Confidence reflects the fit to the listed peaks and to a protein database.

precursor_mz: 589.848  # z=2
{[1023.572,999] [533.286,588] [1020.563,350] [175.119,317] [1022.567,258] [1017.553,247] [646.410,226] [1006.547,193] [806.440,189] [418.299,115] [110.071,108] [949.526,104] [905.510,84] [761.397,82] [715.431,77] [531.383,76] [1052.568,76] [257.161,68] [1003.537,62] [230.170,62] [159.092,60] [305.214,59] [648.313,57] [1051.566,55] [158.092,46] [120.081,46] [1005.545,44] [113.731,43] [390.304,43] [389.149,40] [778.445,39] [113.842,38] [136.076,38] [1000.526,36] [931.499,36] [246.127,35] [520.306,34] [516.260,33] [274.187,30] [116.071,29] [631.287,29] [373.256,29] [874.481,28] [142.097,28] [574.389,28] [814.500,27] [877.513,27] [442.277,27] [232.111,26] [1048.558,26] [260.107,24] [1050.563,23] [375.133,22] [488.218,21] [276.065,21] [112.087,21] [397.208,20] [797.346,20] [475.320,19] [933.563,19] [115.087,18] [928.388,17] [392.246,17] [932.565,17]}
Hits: {"[TMTpro]-IIDC[Carbamidomethyl]VVR": "more likely than not, 75%", "[TMTpro]-LLDC[Carbamidomethyl]VVR": "less likely, 20%"}
These differ only by I and L, which have the same mass.
Observed mass: 1177.681 Da
Peak identities for the leading candidate: imm. R-NH3 112.087, y1-NH3 158.092, y1 175.119, y2-NH3 257.161, y2 274.187, whole tag 305.214, y3 373.256, int DC[Carbamidomethyl]V 375.133, int IDC[Carbamidomethyl] 389.149, a1 390.304, b1 418.299, int IDC[Carbamidomethyl]V 488.218, y4-NH3 516.260, b2 531.383, y4 533.286, y5-NH3 631.287, b3 646.410, y5 648.313, y6 761.397, a4 778.445, b4 806.440, a5 877.513, b5 905.510

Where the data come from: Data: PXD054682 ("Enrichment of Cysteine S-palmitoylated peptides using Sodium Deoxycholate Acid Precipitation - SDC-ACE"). The study covers Acyrthosiphon pisum and Mus musculus. Carbonate membrane enrichment, NEM blocking of free cysteines, Lys-C/trypsin digestion, TMTpro labelling, SDC acid precipitation, DTT de-palmitoylation and iodoacetamide alkylation, high-pH RP fractionation into 20 fractions; nanoLC C18, Orbitrap Exploris 480, HCD. The sample: material: tissue membrane protein fraction (pooled TMT mix of six tissues); tmt channels: kidney, heart, brain, liver, brown adipose tissue, white adipose tissue (2 replicates each), tissue mixture; extract: SDC-ACE enriched de-palmitoylated peptides; method: TMTpro labelling, high pH RP fractionation, Orbitrap Exploris 480, HCD; fraction: high pH fraction 05. Protease used: trypsin. The fragmentation method was HCD.